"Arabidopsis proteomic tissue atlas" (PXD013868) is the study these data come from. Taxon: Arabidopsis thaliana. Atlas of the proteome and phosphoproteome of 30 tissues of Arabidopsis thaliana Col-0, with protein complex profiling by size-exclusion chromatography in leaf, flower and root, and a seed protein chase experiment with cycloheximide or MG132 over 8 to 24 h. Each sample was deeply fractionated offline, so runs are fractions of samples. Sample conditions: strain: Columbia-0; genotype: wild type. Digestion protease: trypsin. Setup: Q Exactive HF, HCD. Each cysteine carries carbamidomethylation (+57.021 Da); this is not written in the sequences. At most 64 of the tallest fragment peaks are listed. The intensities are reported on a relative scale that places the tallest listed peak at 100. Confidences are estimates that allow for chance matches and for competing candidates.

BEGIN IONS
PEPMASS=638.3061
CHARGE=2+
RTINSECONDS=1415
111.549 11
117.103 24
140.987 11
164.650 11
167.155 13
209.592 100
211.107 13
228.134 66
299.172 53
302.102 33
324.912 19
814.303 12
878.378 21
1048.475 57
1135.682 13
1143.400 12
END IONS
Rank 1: VQAVEEESEQK (prob. 90%)
PTMs: none
Elemental formula: C52H86N14O23
Precursor error: -1.1 ppm
Intensity explained: 45%
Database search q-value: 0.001
Precursor neutral mass: 1274.598 Da
Order taken from the database: V1-Q2, E5-K11
Identified fragments: b2-NH3 (211.107), b2 (228.134), b3 (299.172), y7 (878.378), y9 (1048.475)